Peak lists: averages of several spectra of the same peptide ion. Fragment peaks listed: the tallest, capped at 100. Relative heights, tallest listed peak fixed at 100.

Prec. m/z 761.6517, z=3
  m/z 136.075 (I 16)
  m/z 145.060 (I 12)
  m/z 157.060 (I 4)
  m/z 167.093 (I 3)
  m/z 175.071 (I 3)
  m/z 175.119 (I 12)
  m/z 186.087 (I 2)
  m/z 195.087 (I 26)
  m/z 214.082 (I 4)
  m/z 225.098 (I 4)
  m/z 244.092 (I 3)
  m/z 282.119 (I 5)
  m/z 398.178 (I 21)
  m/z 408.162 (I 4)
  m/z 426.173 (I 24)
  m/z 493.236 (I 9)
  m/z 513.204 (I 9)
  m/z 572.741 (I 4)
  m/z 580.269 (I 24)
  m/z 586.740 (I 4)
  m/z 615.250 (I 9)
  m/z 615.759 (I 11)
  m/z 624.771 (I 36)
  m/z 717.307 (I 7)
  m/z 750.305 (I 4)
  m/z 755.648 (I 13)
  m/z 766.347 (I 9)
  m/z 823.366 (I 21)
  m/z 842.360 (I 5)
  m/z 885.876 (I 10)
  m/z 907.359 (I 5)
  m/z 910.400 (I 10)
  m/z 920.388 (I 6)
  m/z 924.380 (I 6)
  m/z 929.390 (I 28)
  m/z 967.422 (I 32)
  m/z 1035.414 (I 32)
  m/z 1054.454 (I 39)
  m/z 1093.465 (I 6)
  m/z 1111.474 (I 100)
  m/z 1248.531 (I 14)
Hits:
  SGSGHSSSYGQHGSGSGWSSSSGR	0.99
PTMs: none; Explained intensity: 98%; Cleavages seen: 16 of 23; Source protein: Hornerin (HRNR, Q86YZ3); Organism: Homo sapiens; Residues the ladder does not order: S1-G2, S3-H5, S8-Y9, S20-G23
Peak assignments: immonium Y at 136.08, b2 at 145.06, int(SS-H2O) at 157.06, int(GH-CO) at 167.09, int(SS) at 175.07, y1 at 175.12, int(GQ) at 186.09, int(GH) at 195.09, b3-H2O at 214.08, int(HS) at 225.10, int(SGH) at 282.12, a5 at 398.18, b5-H2O at 408.16, b5 at 426.17, y5 at 493.24, b6 at 513.20, y6 at 580.27, b12²⁺ at 586.74, b13²⁺ at 615.25, y13-H2O²⁺ at 615.76, y13²⁺ at 624.77, y15²⁺ at 717.31, b17-H2O²⁺ at 750.31, parent-H2O³⁺ at 755.65, y7 at 766.35, y8 at 823.37, y17²⁺ at 842.36, y18²⁺ at 885.88, b10 at 907.36, y9 at 910.40, y19-H2O²⁺ at 920.39, y19²⁺ at 929.39, y10 at 967.42, b11 at 1035.41, y11 at 1054.45, y12-H2O at 1093.47, y12 at 1111.47, y13 at 1248.53

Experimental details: The sample analysed here came from Homo sapiens. The experiment used HCD for fragmentation.